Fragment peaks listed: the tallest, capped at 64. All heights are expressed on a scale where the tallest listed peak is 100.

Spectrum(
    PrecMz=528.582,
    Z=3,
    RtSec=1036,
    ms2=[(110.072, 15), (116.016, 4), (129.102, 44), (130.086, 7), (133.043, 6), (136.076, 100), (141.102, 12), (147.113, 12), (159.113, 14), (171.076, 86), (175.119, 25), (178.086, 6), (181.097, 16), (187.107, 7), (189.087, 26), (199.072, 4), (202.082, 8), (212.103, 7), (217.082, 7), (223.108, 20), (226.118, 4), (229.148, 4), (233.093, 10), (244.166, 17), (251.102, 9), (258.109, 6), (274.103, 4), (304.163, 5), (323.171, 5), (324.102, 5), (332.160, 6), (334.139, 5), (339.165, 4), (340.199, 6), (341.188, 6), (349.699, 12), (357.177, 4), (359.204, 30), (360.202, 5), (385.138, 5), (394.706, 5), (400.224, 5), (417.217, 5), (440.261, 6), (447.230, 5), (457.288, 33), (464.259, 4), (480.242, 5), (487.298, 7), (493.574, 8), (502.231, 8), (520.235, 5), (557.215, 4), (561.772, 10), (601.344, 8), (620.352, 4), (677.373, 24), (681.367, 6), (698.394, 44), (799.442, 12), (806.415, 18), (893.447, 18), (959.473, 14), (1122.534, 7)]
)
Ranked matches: {"DASSTYSQVENLNR": "fairly confident"}
Modifications: none
Chemical formula: C64H102N20O27
From protein: Leucine-rich repeat and WD repeat-containing protein 1 (LRWD1, Q9UFC0)
Residues: 126-139
Taxon: Homo sapiens
Order taken from the database: D1-S3, S4-T5, S7-V9, E10-N13
Fragment matches: 136.076 (Y immonium); 175.119 (y1+); 274.103 (b3+); 323.171 (y5++); 480.242 (y8++); 561.772 (y9++); 959.473 (y8+); 1122.534 (y9+)

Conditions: This sample is of Homo sapiens origin. The sample: strain: VM-CUB-1; material: cultured cells; genotype: empty vector control; health: urothelial carcinoma; medium: DMEM GlutaMAX with 10% fetal calf serum. Protease: trypsin. Instrument: Q Exactive, HCD.